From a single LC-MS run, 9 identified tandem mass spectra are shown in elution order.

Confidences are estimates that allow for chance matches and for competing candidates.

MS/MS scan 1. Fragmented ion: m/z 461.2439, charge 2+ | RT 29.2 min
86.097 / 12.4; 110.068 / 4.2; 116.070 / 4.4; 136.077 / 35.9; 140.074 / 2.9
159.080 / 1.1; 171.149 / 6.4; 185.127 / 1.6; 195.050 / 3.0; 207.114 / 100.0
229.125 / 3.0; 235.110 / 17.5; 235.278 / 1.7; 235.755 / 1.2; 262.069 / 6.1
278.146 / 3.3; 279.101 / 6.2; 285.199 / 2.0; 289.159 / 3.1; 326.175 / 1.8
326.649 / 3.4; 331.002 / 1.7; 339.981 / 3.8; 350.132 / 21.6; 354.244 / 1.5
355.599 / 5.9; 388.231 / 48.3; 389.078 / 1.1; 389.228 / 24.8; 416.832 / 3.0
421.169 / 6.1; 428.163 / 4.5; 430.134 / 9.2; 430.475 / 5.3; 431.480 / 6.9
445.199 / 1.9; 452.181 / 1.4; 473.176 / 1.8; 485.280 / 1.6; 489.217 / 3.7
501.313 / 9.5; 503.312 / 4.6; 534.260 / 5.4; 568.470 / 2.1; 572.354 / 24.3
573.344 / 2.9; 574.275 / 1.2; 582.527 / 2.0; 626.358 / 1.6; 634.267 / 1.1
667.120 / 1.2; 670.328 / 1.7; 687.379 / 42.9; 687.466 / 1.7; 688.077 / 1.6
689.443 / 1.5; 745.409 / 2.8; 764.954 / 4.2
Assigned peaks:
289.159,y2 +NR
388.231,y3 +V
501.313,y4 +I
572.354,y5 +A
687.379,y6 +D
235.110,b2 +AY
350.132,b3 +D
421.169,b4 +A
534.260,b5 +I
207.114,a2
185.127,int AI
86.097,imm L/I
136.077,imm Y
Shortlist:
- AYDAIVNR [secure]
Error: +1.8 ppm
From protein: 2,3-bisphosphoglycerate-independent phosphoglycerate mutase (gpm, I3R7K1)
Species: Haloferax mediterranei
Precursor neutral mass: 920.473 Da
Order not shown by the fragments: A1-Y2, N7-R8

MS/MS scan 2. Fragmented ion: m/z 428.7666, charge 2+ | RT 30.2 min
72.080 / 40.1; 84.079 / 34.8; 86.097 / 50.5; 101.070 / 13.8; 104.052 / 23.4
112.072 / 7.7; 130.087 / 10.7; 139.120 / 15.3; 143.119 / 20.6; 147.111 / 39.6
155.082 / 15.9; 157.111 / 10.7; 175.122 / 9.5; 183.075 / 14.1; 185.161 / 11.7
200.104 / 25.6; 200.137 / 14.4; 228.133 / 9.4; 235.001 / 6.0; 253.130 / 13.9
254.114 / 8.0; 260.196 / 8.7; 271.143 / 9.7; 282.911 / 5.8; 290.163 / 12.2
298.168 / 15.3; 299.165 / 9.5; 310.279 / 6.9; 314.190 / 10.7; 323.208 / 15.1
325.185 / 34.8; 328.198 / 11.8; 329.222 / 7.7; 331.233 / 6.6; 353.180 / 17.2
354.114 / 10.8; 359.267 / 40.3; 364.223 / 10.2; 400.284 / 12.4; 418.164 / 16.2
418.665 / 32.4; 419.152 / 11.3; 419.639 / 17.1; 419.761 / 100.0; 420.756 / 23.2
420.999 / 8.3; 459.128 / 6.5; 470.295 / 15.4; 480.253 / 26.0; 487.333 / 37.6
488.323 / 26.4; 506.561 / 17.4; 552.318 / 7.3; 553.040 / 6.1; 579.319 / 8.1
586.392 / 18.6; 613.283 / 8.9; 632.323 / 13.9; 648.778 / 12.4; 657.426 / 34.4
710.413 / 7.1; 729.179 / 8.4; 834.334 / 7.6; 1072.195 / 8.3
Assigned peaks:
147.111,y1 +K
260.196,y2 +L
359.267,y3 +V
487.333,y4 +Q
586.392,y5 +V
657.426,y6 +A
329.222,y6 2+
200.104,b2 +QA
271.143,b3 +A
710.413,b7
130.087,y1-NH3
470.295,y4-NH3
183.075,b2-NH3
253.130,b3-H2O
254.114,b3-NH3
353.180,b4-NH3
480.253,b5-H2O
579.319,b6-H2O
101.070,a1
419.761,precursor-H2O 2+
228.133,int VQ
72.080,imm V
84.079,imm K-NH3
86.097,imm L/I
Shortlist:
- QAAVQVLK [secure]
Error: +1.0 ppm
From protein: Extracellular solute-binding protein (rbsB-2, I3R826)
Species: Haloferax mediterranei
Precursor neutral mass: 855.519 Da
Order not shown by the fragments: Q1-A2

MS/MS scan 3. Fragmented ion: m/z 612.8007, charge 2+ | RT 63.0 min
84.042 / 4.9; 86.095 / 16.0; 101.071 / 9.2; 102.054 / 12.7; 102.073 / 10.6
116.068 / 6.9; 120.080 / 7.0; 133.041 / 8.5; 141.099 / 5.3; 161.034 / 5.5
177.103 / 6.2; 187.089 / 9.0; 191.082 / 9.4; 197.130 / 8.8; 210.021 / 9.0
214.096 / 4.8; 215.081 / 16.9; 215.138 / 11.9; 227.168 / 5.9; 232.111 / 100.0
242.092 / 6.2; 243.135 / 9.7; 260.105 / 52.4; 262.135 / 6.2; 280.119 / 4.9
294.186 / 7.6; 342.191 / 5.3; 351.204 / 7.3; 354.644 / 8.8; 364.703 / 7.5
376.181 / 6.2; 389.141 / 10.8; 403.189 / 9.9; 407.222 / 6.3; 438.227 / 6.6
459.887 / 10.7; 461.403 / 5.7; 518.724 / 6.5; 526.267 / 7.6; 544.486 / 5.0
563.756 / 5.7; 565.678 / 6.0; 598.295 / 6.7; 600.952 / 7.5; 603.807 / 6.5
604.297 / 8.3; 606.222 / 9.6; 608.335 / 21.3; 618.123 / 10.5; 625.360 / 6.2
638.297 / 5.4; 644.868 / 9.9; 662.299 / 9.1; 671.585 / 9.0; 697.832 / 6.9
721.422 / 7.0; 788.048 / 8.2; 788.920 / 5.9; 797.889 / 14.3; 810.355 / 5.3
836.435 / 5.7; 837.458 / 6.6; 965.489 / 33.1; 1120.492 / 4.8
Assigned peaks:
294.186,y2 +FK
351.204,y3 +G
438.227,y4 +S
608.335,y6 +GL
721.422,y7 +L
836.435,y8 +D
965.489,y9 +E
260.105,b2 +C[Carbamidomethyl]V
389.141,b3 +E
242.092,b2-H2O
133.041,a1
232.111,a2
604.297,precursor-NH3 2+
86.095,imm L/I
102.054,imm E
120.080,imm F
Shortlist:
- C[Carbamidomethyl]VEDLGLSGFK [secure]
Error: +1.0 ppm
From protein: Amidohydrolase (HFX_6382, I3RB92)
Species: Haloferax mediterranei
Precursor neutral mass: 1223.587 Da
Order not shown by the fragments: C1-V2, G6-L7, F10-K11

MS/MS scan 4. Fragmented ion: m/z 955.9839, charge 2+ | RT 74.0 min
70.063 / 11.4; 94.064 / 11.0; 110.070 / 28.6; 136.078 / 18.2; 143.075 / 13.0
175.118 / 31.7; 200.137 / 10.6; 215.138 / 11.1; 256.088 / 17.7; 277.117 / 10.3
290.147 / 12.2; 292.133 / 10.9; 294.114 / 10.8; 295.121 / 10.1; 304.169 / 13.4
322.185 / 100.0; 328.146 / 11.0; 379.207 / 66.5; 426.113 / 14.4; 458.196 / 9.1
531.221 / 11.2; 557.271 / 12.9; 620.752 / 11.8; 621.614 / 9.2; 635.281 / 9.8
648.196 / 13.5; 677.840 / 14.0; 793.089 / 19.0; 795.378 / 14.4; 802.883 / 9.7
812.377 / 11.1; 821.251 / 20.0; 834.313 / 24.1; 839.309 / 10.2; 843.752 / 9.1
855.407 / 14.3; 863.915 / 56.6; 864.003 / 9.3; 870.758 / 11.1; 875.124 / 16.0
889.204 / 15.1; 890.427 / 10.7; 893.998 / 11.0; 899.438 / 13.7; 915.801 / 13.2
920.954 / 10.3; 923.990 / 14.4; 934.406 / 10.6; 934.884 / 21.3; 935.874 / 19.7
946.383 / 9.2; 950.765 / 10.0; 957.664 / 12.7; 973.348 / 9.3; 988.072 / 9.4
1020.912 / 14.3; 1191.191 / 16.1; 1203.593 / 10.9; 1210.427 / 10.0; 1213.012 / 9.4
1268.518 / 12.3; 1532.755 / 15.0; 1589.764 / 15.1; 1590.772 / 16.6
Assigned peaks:
175.118,y1 +R
1203.593,y10
1532.755,y13 +PMT
1589.764,y14 +G
795.378,y14 2+
863.915,y15 2+ +H
899.438,y16 2+ +A
322.185,b3 +IAH
379.207,b4 +G
855.407,b8
812.377,y7-NH3
890.427,y16-H2O 2+
304.169,b3-H2O
70.063,imm P
110.070,imm H
136.078,imm Y
1590.772,y14 13C
Shortlist:
- IAHGPMTFVQSTGFVYR [probable]
Error: +1.2 ppm
From protein: Monoamine oxidase (maoC2, I3RB72)
Species: Haloferax mediterranei
Precursor neutral mass: 1909.953 Da
Order not shown by the fragments: P5-T7, V9-Y16

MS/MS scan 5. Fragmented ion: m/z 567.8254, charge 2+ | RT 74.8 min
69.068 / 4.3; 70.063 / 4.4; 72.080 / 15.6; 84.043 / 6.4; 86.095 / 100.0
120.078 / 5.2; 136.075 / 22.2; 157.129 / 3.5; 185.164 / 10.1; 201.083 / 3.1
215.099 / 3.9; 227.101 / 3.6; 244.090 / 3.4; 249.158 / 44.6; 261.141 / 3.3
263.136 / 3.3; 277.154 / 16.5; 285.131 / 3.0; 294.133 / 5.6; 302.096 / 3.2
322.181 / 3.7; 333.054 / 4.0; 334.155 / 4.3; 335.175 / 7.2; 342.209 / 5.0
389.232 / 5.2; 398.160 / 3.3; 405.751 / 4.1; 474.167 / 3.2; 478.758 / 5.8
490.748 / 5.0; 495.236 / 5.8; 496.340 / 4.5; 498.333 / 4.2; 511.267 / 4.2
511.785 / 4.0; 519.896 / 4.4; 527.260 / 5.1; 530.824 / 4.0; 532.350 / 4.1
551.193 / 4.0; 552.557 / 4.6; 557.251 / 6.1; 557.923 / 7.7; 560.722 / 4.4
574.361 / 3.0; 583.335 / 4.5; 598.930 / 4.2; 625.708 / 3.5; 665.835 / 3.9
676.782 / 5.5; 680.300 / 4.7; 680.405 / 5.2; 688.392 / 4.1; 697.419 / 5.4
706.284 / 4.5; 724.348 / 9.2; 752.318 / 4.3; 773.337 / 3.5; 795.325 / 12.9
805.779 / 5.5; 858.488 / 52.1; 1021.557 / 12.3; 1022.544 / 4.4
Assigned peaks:
389.232,y3 +IEK
688.392,y6 +DAI
858.488,y8 +GL
1021.557,y9 +Y
277.154,b2 +IY
249.158,a2
84.043,imm E-H2O
86.095,imm L/I
136.075,imm Y
Shortlist:
- IYGLDAIIEK [probable]
Error: +2.7 ppm
From protein: DoxX family membrane protein (HFX_0721, I3R2I4)
Species: Haloferax mediterranei
Precursor neutral mass: 1133.636 Da
Order not shown by the fragments: G3-L4, D5-I7, I8-K10

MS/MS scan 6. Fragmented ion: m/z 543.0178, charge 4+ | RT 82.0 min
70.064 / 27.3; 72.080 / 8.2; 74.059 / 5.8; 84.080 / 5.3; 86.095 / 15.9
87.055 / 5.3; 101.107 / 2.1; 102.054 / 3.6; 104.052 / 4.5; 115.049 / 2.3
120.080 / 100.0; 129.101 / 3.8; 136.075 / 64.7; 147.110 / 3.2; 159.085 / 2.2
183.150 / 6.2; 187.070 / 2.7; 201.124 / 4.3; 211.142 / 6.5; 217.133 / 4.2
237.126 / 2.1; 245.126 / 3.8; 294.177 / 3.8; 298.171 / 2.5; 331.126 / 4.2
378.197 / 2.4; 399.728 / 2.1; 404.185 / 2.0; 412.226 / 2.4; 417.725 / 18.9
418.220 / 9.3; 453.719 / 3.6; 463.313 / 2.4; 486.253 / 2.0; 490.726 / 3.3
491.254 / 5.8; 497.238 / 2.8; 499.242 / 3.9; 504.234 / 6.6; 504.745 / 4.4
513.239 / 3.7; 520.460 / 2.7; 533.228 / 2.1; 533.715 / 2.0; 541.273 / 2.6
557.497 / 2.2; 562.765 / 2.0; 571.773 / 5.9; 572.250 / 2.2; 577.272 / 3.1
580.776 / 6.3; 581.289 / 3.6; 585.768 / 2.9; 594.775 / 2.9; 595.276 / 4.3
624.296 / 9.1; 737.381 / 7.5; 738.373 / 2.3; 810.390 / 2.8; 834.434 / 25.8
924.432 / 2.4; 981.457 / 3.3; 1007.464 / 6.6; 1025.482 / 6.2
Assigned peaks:
74.059,y1 2+ +K
294.177,y2 +F
624.296,y5 +SNE
737.381,y6 +L
834.434,y7 +P
417.725,y7 2+
491.254,y8 2+ +F
201.124,b2 +LS
810.390,b8
924.432,b10 +GG
1025.482,b11 +T
513.239,b11 2+
594.775,b12 2+ +Y
129.101,y1-H2O
453.719,b10-H2O 2+
1007.464,b11-H2O
504.234,b11-H2O 2+
585.768,b12-H2O 2+
115.049,int GG
183.150,int PL-CO
211.142,int PL
217.133,int FP-CO
245.126,int FP
331.126,int SNE
70.064,imm P
84.080,imm K-NH3
86.095,imm L/I
87.055,imm N
101.107,imm K
102.054,imm E
120.080,imm F
136.075,imm Y
Shortlist:
- LSWHAGGTGGTYFPLSNEFK [secure]
Error: +4.3 ppm
From protein: C4-dicarboxylate ABC transporter substrate-binding protein (imp, I3R8S8)
Species: Haloferax mediterranei
Precursor neutral mass: 2168.042 Da
Order not shown by the fragments: L1-S2, W3-T8, S16-E18

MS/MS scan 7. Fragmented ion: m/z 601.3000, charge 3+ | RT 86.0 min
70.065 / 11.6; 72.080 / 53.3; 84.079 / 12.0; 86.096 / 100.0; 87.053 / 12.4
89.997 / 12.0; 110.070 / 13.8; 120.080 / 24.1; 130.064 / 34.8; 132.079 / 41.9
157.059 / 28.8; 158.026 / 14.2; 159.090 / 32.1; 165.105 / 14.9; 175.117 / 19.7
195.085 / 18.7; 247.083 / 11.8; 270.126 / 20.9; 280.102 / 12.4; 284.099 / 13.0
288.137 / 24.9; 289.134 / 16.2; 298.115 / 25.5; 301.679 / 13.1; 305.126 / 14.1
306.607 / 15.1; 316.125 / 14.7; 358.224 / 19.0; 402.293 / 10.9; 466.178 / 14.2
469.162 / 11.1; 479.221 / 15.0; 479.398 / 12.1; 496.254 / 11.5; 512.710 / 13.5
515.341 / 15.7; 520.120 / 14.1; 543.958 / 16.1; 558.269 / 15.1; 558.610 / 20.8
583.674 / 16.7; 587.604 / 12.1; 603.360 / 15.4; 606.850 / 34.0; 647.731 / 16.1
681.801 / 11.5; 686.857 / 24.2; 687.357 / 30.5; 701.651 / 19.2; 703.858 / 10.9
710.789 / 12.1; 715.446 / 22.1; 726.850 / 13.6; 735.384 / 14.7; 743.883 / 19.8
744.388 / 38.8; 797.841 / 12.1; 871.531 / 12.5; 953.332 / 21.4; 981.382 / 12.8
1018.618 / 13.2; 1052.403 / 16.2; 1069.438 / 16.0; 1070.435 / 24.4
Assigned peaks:
175.117,y1 +R
301.679,y5 2+
715.446,y6 +L
358.224,y6 2+
871.531,y8 +GV
1018.618,y9 +F
606.850,y11 2+ +GH
686.857,y12 2+ +C[Carbamidomethyl]
743.883,y13 2+ +N
496.254,y13 3+
316.125,b2 +EW
466.178,b7 2+
735.384,y13-NH3 2+
298.115,b2-H2O
1069.438,b9-H2O
1070.435,b9-NH3
288.137,a2
195.085,int GH
469.162,int NC[Carbamidomethyl]GH
72.080,imm V
86.096,imm L/I
110.070,imm H
120.080,imm F
159.090,imm W
687.357,y12 2+ 13C
Shortlist:
- EWNC[Carbamidomethyl]GHFGVLSNLIR [secure]
Error: +2.9 ppm
Precursor neutral mass: 1800.878 Da
Order not shown by the fragments: E1-W2, G5-H6, G8-V9, S11-I14

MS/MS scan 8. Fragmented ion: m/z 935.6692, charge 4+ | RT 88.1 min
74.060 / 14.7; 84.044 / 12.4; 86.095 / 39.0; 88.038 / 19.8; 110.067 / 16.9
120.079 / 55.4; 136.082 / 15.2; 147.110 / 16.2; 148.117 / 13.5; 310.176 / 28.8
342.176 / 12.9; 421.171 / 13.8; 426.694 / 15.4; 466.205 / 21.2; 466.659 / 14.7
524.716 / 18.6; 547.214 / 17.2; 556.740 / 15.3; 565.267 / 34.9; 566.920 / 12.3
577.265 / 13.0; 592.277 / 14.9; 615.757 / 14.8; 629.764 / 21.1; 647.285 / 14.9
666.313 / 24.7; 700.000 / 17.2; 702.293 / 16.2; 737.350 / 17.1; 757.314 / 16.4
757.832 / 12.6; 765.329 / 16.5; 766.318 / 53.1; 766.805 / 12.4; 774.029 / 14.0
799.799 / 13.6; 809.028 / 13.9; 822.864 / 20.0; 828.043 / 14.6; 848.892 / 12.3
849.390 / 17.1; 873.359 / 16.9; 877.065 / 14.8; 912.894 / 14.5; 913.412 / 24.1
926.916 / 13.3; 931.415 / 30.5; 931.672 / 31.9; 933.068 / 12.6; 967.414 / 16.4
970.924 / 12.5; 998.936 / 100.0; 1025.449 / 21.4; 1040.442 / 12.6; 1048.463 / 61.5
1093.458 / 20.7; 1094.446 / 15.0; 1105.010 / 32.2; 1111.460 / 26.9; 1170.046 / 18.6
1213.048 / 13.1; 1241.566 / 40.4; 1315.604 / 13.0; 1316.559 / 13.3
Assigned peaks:
74.060,y1 2+ +K
310.176,y2 +Y
848.892,y14 2+
647.285,y17 3+ +DAG
998.936,y18 2+ +G
1048.463,y19 2+ +V
1105.010,y20 2+ +L
1213.048,y22 2+ +SE
809.028,y22 3+
1241.566,y23 2+ +G
828.043,y23 3+
877.065,y24 3+ +F
1025.449,y29 3+
466.205,b5
565.267,b6 +V
666.313,b7 +T
737.350,b8 +A
426.694,b9 2+ +D
967.414,b10 +D
1111.460,b12 +GS
629.764,b13 2+ +F
766.318,b16 2+ +GSE
822.864,b17 2+ +L
1093.458,b12-H2O
757.314,b16-H2O 2+
931.415,precursor-NH3 4+
421.171,int FGSE
84.044,imm E-H2O
86.095,imm L/I
88.038,imm D
120.079,imm F
849.390,y14 2+ 13C
931.672,precursor-NH3 4+ 13C
Shortlist:
- GGVHDVTADDGSFGSELVGDAGHTFEHTFDSEGVYK [probable]
Error: +3.5 ppm
From protein: Halocyanin (hcp5, I3R6L9)
Species: Haloferax mediterranei
Precursor neutral mass: 3738.648 Da
Order not shown by the fragments: G1-D5, G11-S12, S15-E16, D20-G22, H23-V34

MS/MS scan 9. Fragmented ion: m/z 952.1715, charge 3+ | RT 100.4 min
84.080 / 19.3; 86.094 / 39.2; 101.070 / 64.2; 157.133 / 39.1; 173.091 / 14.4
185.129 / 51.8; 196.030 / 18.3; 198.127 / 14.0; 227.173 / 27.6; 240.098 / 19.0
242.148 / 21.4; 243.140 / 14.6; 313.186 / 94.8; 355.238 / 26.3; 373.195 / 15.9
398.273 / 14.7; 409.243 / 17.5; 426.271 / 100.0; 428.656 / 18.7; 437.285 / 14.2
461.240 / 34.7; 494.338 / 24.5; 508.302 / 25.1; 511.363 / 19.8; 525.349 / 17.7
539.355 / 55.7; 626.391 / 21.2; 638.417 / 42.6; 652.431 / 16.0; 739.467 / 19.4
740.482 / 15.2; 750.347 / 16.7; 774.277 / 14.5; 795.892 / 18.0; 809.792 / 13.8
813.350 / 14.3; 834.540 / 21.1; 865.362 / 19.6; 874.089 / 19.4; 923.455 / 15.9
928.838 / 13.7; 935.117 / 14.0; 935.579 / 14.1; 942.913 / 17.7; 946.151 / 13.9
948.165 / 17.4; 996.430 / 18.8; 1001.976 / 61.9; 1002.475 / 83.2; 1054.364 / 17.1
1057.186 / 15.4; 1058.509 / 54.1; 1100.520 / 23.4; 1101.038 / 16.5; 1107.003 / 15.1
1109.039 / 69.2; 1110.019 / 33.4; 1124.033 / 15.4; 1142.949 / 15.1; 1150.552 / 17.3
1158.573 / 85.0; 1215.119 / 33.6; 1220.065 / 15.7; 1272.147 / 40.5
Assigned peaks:
461.240,y4
1001.976,y19 2+
1058.509,y20 2+ +L
1109.039,y21 2+ +T
1158.573,y22 2+ +V
1215.119,y23 2+ +L
185.129,b2 +AL
313.186,b3 +Q
426.271,b4 +L
539.355,b5 +L
638.417,b6 +V
739.467,b7 +T
1100.520,y21-NH3 2+
409.243,b4-NH3
834.540,b8-H2O
935.579,b9-H2O
157.133,a2
398.273,a4
511.363,a5
946.151,precursor-H2O 3+
227.173,int LL
242.148,int LQ
84.080,imm K-NH3
86.094,imm L/I
101.070,imm Q
1002.475,y19 2+ 13C
Shortlist:
- ALQLLVTLTGNLGEQGTGLDHYVGQEK [probable]
Error: +1.9 ppm
From protein: Respiratory nitrate reductase subunit alpha (narG, I3R9M9)
Species: Haloferax mediterranei
Precursor neutral mass: 2853.493 Da
Order not shown by the fragments: A1-L2, T9-V23, G24-K27

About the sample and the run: Material from Haloferax mediterranei ATCC 33500 was analysed. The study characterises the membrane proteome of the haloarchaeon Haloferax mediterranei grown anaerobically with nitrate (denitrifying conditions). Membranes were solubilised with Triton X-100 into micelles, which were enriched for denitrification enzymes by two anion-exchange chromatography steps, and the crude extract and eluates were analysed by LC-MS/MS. Conditions of this sample: strain: R-4 (ATCC 33500); material: membrane fraction (detergent micelles); genotype: wild type; treatment: anaerobic with 50 mM nitrate (denitrifying); time: 6 days anaerobic incubation; medium: 20% salt water with 0.5% yeast extract; extract: Triton X-100 solubilised membrane proteins; method: reversed-phase peptide LC, positive ESI QTOF, Auto MS/MS. Proteolysis: trypsin. Ions fragmented via CID.